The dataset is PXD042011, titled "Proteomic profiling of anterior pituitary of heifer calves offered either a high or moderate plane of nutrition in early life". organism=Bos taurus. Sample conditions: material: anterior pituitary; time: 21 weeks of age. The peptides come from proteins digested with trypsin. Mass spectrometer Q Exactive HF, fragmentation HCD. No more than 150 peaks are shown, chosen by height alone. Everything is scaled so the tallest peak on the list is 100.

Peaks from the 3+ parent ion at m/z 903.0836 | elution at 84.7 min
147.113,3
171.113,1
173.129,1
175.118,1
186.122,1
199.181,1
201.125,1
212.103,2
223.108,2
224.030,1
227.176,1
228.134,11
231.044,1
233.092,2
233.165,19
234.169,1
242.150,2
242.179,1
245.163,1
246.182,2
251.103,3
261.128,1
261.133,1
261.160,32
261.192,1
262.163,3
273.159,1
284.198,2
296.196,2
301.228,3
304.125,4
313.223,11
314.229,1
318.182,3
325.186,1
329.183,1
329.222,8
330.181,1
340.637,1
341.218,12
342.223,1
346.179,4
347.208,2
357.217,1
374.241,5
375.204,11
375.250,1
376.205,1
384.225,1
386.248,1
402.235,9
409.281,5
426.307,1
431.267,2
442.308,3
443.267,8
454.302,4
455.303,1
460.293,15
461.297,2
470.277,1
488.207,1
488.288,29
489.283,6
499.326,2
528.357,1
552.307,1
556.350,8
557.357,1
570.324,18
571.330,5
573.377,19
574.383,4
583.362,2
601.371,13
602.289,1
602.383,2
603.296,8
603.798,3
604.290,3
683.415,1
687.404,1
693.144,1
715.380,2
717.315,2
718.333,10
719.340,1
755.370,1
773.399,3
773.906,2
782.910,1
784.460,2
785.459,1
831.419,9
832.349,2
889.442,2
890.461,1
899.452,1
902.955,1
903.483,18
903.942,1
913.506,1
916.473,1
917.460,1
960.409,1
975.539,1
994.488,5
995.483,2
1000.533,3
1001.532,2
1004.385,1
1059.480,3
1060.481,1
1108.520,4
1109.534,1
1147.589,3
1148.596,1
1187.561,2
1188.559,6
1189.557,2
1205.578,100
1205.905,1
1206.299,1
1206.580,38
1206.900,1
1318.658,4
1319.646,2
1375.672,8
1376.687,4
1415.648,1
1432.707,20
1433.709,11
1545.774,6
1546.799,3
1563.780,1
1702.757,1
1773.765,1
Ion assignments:
147.113 → y1
402.235 → y4
570.324 → y6
683.415 → y7
784.460 → y8
913.506 → y9
1000.533 → y10
1147.589 → y11
1702.757 → y13
1773.765 → y14
1108.520 → y18^2
251.103 → b2
186.122 → y2-H2O
384.225 → y4-H2O
228.134 → y5-H2O^2
552.307 → y6-H2O
233.092 → b2-H2O
346.179 → b3-H2O
223.108 → a2
571.330 → y6 isotope
785.459 → y8 isotope
1001.532 → y10 isotope
1148.596 → y11 isotope
First choice: YSIQNTQVAFC[Glutathione]FSETIPAPTGK
Confidence: speculative, 35%
Lower-ranked matches: other - fair, 65%